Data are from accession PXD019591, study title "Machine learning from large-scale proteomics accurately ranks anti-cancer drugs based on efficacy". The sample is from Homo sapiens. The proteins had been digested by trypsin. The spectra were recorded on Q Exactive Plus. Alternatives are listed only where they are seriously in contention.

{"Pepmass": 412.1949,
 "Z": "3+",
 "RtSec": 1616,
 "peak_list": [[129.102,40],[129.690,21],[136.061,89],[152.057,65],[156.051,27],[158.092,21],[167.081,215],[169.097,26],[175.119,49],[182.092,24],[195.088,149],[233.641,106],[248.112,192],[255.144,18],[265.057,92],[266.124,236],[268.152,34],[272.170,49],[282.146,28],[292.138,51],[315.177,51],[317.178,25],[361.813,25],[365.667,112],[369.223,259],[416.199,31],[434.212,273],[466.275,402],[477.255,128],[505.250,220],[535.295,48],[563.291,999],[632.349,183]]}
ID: HGAPAAPS(+79.97)PPPR
Confidence: confident, 99%
Calculated mass: 1233.5656 Da | Bond coverage: 9 of 11 | Taxon: Homo sapiens | Residues the ladder does not order: H1-G2, P7-S8
Identified fragments: y1 = 175.119 | y2 = 272.170 | y3 = 369.223 | y4 = 466.275 | y4²⁺ = 233.641 | y6²⁺ = 365.667 | b2 = 195.088 | b3 = 266.124 | b4²⁺ = 182.092 | b5 = 434.212 | b6 = 505.250 | y1-NH3 = 158.092 | y2-NH3 = 255.144 | y5-H3PO4 = 535.295 | y5-H3PO4²⁺ = 268.152 | y6-H3PO4 = 632.349 | b3-H2O = 248.112 | b5-H2O = 416.199 | a6 = 477.255 | int. AP = 169.097 | int. PS(+79.97) = 265.057